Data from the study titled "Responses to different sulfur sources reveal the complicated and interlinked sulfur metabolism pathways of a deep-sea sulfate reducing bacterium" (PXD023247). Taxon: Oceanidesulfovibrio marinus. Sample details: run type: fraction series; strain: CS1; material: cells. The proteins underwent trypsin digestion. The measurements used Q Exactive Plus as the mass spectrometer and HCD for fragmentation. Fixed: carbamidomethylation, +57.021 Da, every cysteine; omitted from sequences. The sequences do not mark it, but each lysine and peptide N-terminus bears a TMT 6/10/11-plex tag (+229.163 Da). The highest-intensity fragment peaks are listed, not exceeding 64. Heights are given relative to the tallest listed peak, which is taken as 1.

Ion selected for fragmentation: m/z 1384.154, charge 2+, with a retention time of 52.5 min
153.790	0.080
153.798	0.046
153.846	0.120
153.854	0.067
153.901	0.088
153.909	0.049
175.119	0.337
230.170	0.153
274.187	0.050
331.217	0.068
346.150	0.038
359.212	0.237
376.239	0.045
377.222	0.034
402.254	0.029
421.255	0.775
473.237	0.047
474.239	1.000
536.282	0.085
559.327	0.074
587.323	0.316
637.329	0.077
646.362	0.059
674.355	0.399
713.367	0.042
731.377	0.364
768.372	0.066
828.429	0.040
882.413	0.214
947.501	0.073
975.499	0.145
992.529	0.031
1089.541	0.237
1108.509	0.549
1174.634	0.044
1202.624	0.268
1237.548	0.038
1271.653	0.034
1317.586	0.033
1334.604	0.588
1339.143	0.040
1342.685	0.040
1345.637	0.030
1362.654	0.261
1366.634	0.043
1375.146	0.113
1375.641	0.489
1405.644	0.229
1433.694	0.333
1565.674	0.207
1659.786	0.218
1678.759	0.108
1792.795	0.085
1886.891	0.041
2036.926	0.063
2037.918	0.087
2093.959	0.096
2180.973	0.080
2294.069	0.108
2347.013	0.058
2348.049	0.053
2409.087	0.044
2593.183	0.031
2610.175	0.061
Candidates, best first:
1. EDLSGPFNLCAPEPENMTDFVR	99%
Intensity explained: 89% | Bond coverage: 20 of 21 | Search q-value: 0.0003
Labelled peaks:
153.790	0.080 (none)
153.798	0.046 (none)
153.846	0.120 (none)
153.854	0.067 (none)
153.901	0.088 (none)
153.909	0.049 (none)
175.119	0.337 (y1+)
230.170	0.153 (intact tag)
274.187	0.050 (y2+)
331.217	0.068 (a1+)
346.150	0.038 (none)
359.212	0.237 (b1+)
376.239	0.045 (none)
377.222	0.034 (none)
402.254	0.029 (none)
421.255	0.775 (y3+)
473.237	0.047 (none)
474.239	1.000 (b2+)
536.282	0.085 (y4+)
559.327	0.074 (a3+)
587.323	0.316 (b3+)
637.329	0.077 (y5+)
646.362	0.059 (a4+)
674.355	0.399 (b4+)
713.367	0.042 (b5-H2O+)
731.377	0.364 (b5+)
768.372	0.066 (y6+)
828.429	0.040 (b6+)
882.413	0.214 (y7+)
947.501	0.073 (a7+)
975.499	0.145 (b7+)
992.529	0.031 (none)
1089.541	0.237 (b8+)
1108.509	0.549 (y9+)
1174.634	0.044 (a9+)
1202.624	0.268 (b9+)
1237.548	0.038 (y10+)
1271.653	0.034 (none)
1317.586	0.033 (y11-NH3+)
1334.604	0.588 (y11+)
1339.143	0.040 (none)
1342.685	0.040 (none)
1345.637	0.030 (b10-NH3+)
1362.654	0.261 (b10+)
1366.634	0.043 (none)
1375.146	0.113 (precursor-H2O++)
1375.641	0.489 (precursor-NH3++)
1405.644	0.229 (y12+)
1433.694	0.333 (b11+)
1565.674	0.207 (y13+)
1659.786	0.218 (b13+)
1678.759	0.108 (y14+)
1792.795	0.085 (y15+)
1886.891	0.041 (none)
2036.926	0.063 (y17+)
2037.918	0.087 (y17+ iso1)
2093.959	0.096 (none)
2180.973	0.080 (y19+)
2294.069	0.108 (y20+)
2347.013	0.058 (none)
2348.049	0.053 (none)
2409.087	0.044 (y21+)
2593.183	0.031 (b21+)
2610.175	0.061 (none)